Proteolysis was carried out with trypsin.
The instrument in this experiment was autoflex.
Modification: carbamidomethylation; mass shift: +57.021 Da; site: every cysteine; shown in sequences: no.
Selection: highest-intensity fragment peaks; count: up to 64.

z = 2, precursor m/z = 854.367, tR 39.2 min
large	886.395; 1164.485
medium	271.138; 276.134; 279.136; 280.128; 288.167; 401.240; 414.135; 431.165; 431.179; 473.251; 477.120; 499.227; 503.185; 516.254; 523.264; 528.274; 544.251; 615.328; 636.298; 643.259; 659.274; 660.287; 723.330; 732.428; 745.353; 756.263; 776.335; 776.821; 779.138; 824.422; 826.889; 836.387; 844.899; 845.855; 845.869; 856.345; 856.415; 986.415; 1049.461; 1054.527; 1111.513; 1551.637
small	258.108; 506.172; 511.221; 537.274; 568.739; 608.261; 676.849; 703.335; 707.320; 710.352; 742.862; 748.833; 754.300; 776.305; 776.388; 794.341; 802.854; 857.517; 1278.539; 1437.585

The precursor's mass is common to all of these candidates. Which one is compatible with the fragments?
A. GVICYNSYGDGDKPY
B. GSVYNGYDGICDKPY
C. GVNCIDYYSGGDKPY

C

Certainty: confident, 99%
What each peak is: 271.138 -> b3; 279.136 -> y2; 431.165 -> b4; 544.251 -> b5; 636.298 -> y6; 659.274 -> b6; 723.330 -> y7; 776.335 -> y13^2; 845.855 -> prec-NH3^2; 886.395 -> y8; 1049.461 -> y9; 1164.485 -> y10; 1437.585 -> y12; 1551.637 -> y13